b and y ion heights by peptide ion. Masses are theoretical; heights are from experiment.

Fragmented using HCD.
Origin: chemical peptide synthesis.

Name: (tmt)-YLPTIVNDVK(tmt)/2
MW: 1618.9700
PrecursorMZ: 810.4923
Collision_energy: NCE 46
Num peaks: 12
376.276 25 y1
393.234 100 b1
475.344 28 y2
506.318 32 b2
590.371 5 y3
603.370 2 b3
704.418 17 b4
803.482 4 y5
817.502 3 b5
916.567 2 y6
1017.614 1 y7
1114.667 2 y8

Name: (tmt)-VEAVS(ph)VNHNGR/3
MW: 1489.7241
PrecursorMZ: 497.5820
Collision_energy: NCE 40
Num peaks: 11
175.119 44 y1
232.140 21 y2
242.125 32 y4^2
299.146 9 y5^2
329.239 21 b1
346.183 59 y3
458.281 74 b2
483.242 45 y4
529.318 100 b3
597.285 53 y5
628.387 20 b4

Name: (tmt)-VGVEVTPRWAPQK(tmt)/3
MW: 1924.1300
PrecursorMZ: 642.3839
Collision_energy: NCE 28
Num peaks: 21
301.197 28 y3^2
329.239 37 b1
376.276 30 y1
386.260 9 b2
485.328 12 b3
504.334 5 y2
534.324 44 b8^2
556.332 21 y7^2
601.387 65 y3
606.856 7 y8^2
614.371 58 b4
656.390 100 y9^2
662.882 14 b10^2
672.424 19 y4
713.440 14 b5
720.912 19 y10^2
770.446 9 y11^2
775.438 7 b12^2
798.957 67 y12^2
814.487 26 b6
858.503 19 y5

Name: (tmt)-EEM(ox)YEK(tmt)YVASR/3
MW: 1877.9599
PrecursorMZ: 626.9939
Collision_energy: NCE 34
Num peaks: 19
175.119 100 y1
262.151 14 y2
333.188 19 y3
359.213 48 b1
432.257 10 y4
476.793 71 y6^2
488.255 52 b2
541.314 19 y7^2
595.320 24 y5
622.845 38 y8^2
635.291 14 b3
642.831 48 b6^2
696.363 10 y9^2
724.363 43 b7^2
760.884 24 y10^2
773.897 29 b8^2
809.415 19 b9^2
852.931 52 b10^2
927.397 14 b5

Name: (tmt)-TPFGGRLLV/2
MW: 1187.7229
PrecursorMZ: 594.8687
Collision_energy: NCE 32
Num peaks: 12
118.086 1 y1
231.170 10 y2
331.218 100 b1
423.245 29 b6^2
429.763 5 y8^2
479.787 9 b7^2
536.329 28 b8^2
575.339 9 b3
614.398 5 y6
632.361 3 b4
761.467 3 y7
858.520 61 y8

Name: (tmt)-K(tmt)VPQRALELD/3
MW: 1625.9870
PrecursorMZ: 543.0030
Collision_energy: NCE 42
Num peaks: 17
134.045 29 y1
247.129 24 y2
294.218 96 b1^2
343.752 100 b2^2
392.278 3 b3^2
456.308 33 b4^2
534.358 21 b5^2
569.877 11 b6^2
587.428 29 b1
626.419 14 b7^2
686.497 12 b2
690.940 33 b8^2
716.394 6 y6
844.452 4 y7
911.608 3 b4
941.505 44 y8
1040.573 12 y9

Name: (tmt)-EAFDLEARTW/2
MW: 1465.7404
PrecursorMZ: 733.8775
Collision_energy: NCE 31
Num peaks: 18
205.097 8 y1
306.145 16 y2
359.213 33 b1
430.250 13 b2
462.246 3 y3
533.283 67 y4
577.318 10 b3
581.309 28 b8^2
631.833 15 b9^2
662.326 4 y5
692.345 100 b4
775.410 67 y6
805.429 26 b5
890.437 10 y7
934.472 65 b6
1005.509 15 b7
1037.505 13 y8
1108.542 27 y9

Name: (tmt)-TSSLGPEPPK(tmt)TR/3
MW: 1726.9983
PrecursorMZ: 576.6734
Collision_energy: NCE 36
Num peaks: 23
175.119 8 y1
276.167 1 y2
331.218 4 b1
365.742 2 y4^2
414.269 100 y5^2
418.250 2 b2
505.282 12 b3
527.316 4 y7^2
555.827 7 y8^2
612.369 3 y9^2
618.366 11 b4
655.885 2 y10^2
675.387 28 b5
699.401 8 y11^2
726.927 2 b10^2
730.477 6 y4
772.440 2 b6
777.451 5 b11^2
827.530 16 y5
901.483 35 b7
956.573 2 y6
1053.625 4 y7
1110.647 6 y8

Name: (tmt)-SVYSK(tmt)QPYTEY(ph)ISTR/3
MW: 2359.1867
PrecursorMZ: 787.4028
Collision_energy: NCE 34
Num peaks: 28
175.119 26 y1
276.167 10 y2
317.202 17 b1
363.199 10 y3
416.271 15 b2
476.283 4 y4
512.316 32 b5^2
576.345 100 b6^2
579.334 11 b3
605.263 2 y9^2
624.871 4 b7^2
666.366 5 b4
706.403 22 b8^2
719.312 9 y5
756.927 11 b9^2
821.448 25 b10^2
847.921 2 y11^2
891.437 5 y12^2
942.963 14 b11^2
949.403 11 y7
972.969 7 y13^2
999.505 4 b12^2
1022.503 4 y14^2
1043.021 2 b13^2
1093.545 9 b14^2
1112.466 3 y8
1151.682 3 b6
1209.519 19 y9

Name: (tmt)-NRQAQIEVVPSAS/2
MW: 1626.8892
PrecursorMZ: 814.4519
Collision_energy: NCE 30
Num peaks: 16
177.087 2 y2
264.119 4 y3
361.172 60 y4
460.240 7 y5
470.780 3 b6^2
535.301 45 b7^2
584.835 81 b8^2
634.370 100 b9^2
682.896 4 b10^2
726.412 11 b11^2
761.931 8 b12^2
827.469 2 b5
940.553 2 b6
1069.595 6 b7
1168.664 9 b8
1267.732 25 b9

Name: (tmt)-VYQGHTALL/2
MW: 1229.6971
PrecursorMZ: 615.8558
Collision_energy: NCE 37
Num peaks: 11
132.102 2 y1
245.186 10 y2
329.239 18 b1
407.724 98 b5^2
458.248 100 b6^2
492.302 16 b2
493.766 29 b7^2
550.309 5 b8^2
620.361 24 b3
677.382 63 b4
814.441 5 b5

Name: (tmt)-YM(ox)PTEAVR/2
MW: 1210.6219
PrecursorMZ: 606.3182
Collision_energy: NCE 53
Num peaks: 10
175.119 100 y1
274.187 10 y2
345.224 37 y3
393.234 59 b1
474.267 20 y4
540.269 11 b2
575.315 3 y5
637.322 1 b3
672.367 17 y6
738.369 3 b4